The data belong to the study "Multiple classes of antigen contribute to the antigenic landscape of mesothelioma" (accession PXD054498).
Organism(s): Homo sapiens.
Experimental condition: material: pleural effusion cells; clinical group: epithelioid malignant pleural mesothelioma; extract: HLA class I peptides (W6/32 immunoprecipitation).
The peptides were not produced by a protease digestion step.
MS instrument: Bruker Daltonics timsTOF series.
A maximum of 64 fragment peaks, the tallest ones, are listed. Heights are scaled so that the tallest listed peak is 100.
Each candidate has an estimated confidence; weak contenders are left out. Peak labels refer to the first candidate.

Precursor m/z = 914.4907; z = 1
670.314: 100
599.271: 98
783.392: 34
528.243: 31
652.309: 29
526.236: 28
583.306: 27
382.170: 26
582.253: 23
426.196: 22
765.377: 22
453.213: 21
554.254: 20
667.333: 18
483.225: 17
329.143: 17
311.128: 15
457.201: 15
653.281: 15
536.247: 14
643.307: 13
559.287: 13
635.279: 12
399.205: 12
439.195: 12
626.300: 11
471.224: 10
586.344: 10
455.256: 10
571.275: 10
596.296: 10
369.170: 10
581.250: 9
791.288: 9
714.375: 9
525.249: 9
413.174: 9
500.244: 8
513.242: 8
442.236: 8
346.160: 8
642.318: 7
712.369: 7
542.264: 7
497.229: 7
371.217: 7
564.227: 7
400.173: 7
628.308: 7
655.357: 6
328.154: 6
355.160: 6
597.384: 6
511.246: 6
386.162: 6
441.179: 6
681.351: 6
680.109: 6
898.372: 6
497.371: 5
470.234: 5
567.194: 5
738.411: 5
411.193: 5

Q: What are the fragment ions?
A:
y7 586.34
b3 329.14
b4 400.17
b5 457.20
b6 528.24
b7 599.27
b8 670.31
b9 783.39
b5-H2O 439.20
b7-H2O 581.25
b7-NH3 582.25
b8-H2O 652.31
b8-NH3 653.28
b9-H2O 765.38
a6 500.24
a7 571.28
a8 642.32
int QAGA 328.15
int EQAG 386.16

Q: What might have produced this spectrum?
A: AEQAGAAALL - 0.99